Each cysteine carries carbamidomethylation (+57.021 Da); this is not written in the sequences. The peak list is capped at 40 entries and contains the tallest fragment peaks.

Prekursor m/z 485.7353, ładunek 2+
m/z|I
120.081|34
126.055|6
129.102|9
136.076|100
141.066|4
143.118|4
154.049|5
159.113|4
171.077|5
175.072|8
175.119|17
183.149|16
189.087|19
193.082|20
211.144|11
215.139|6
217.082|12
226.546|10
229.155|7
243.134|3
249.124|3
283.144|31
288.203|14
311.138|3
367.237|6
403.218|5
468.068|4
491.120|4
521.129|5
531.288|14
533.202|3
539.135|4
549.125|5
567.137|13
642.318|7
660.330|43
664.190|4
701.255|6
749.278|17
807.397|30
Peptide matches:
1) YFENEIR - very strong, 98%
Mods: none
Chemical formula: C44H63N11O14
Theoretical neutral mass: 969.4556 Da
Mass error: +0.5 ppm
Bonds covered: 5 of 6
Organism: Fervidobacterium changbaicum
Order not shown by the fragments: N4-E5
Matched peaks: y1 175.119 | y2 288.203 | y4 531.288 | y5 660.330 | y6 807.397 | b2 311.138 | y5-H2O 642.318 | a2 283.144 | internal EI-CO 215.139 | internal EI 243.134 | imm(F) 120.081 | imm(Y) 136.076

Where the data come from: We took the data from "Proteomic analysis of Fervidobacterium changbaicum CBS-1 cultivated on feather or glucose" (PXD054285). The sample is from Fervidobacterium changbaicum. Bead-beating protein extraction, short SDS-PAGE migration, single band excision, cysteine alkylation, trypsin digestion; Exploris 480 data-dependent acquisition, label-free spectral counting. Recorded for this sample: strain: CBS-1; genome: CP026721. Proteolysis: trypsin. Data were collected on Orbitrap Exploris 480.